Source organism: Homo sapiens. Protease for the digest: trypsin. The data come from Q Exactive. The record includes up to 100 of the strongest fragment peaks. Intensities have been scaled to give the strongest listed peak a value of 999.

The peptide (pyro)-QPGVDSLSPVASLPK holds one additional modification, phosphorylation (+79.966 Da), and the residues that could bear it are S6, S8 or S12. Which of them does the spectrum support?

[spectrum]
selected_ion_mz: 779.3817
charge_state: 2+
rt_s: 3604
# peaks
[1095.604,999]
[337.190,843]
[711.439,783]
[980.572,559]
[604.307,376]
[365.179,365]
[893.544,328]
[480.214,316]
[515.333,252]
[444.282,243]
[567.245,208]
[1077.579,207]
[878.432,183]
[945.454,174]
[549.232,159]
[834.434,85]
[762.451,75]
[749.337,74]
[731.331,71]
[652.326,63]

For b6 at 567.245 and y8 at 878.432, S8 gives a match and placement on S6 gives none. When tested against y4 at 444.282 and y7 at 711.439, the placement at S8 holds and the placement at S12 does not. Localized to S8: (pyro)-QPGVDSLS(ph)PVASLPK.

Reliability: 99%
Peak labels:
365.179,b4
444.282,y4
480.214,b5
549.232,b6-H2O
567.245,b6
711.439,y7
749.337,b8-H3PO4
878.432,y8
893.544,y9-H3PO4
945.454,b10-H3PO4
980.572,y10-H3PO4
1095.604,y11-H3PO4